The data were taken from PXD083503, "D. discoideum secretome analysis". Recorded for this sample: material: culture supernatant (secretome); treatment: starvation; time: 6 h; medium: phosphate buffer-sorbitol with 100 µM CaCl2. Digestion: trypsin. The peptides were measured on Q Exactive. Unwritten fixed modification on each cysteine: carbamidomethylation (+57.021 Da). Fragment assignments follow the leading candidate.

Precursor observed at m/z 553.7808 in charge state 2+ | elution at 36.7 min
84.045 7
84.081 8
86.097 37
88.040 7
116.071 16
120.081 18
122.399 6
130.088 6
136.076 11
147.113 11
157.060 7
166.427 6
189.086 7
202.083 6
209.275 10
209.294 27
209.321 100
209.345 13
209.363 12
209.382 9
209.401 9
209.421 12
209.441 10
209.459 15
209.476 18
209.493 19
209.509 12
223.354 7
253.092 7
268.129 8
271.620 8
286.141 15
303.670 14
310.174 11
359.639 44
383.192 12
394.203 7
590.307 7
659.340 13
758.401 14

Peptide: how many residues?
9 residues long.

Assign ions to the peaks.
147.113 [y1 +K] | 310.174 [y2 +Y] | 659.340 [y5 +SVY] | 758.401 [y6 +V] | 202.083 [b2 +NS] | 130.088 [y1-NH3] | 84.081 [imm K-NH3] | 120.081 [imm F] | 136.076 [imm Y]

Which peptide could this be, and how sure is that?
- NSFVSVYYK, very strong, 99%

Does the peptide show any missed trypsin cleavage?
It has none.

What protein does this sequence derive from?
Uncharacterized protein (DDB_G0277729, Q86KU5), residues 199 to 207.

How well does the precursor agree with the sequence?
Referenced to the computed m/z of 553.7795, the error is +2.4 ppm.